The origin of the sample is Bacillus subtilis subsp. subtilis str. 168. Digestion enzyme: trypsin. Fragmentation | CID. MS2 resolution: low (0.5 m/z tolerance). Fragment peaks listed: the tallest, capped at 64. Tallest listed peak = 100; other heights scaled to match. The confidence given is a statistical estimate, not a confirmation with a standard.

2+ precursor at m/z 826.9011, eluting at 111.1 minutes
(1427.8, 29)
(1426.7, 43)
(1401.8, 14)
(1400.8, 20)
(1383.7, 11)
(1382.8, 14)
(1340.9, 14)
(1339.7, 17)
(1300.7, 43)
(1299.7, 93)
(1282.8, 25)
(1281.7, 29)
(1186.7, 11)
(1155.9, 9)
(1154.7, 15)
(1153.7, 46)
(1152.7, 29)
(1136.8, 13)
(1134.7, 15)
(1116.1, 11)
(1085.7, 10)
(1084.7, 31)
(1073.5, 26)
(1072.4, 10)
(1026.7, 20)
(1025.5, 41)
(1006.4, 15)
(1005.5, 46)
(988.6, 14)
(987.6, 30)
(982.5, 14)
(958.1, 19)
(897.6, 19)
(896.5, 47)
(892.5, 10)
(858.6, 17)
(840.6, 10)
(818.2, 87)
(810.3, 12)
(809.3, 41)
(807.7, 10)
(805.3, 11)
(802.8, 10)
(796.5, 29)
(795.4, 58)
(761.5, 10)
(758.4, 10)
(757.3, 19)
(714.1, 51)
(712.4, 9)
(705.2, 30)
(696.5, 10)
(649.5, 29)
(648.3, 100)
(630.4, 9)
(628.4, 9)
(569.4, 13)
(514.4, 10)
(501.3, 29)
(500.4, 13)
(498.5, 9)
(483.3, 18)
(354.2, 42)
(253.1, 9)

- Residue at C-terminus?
  Histidine, H.

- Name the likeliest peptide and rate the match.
  * LISGEQETFFFTPH [confident]

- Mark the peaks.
  253.1 [y2] | 354.2 [y3] | 483.3 [y4-H2O or b5-NH3] | 500.4 [b5] | 501.3 [y4] | 628.4 [b6] | 630.4 [y5-H2O] | 648.3 [y5] | 649.5 [y5 iso1] | 714.1 [y12 2+] | 757.3 [b7] | 758.4 [b7 iso1] | 795.4 [y6] | 796.5 [y6 iso1] | 818.2 [prec-H2O 2+] | 840.6 [b8-H2O] | 896.5 [y7] | 897.6 [y7 iso1] | 987.6 [b9-H2O] | 988.6 [b9-H2O iso1] | 1005.5 [b9] | 1006.4 [b9 iso1] | 1025.5 [y8] | 1026.7 [y8 iso1] | 1134.7 [b10-H2O] | 1152.7 [b10] | 1153.7 [y9] | 1154.7 [y9 iso1] | 1281.7 [b11-H2O] | 1299.7 [b11] | 1300.7 [b11 iso1] | 1339.7 [y11] | 1340.9 [y11 iso1] | 1400.8 [b12] | 1401.8 [b12 iso1] | 1426.7 [y12] | 1427.8 [y12 iso1]

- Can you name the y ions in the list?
  y2, y3, y4, y5, y6, y7, y8, y9, y11 and y12.

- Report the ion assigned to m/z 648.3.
  m/z 648.3, ion y5, the last 5 residues (FFTPH), charge 1+.

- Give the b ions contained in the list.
  b5, b6, b7, b9, b10, b11 and b12.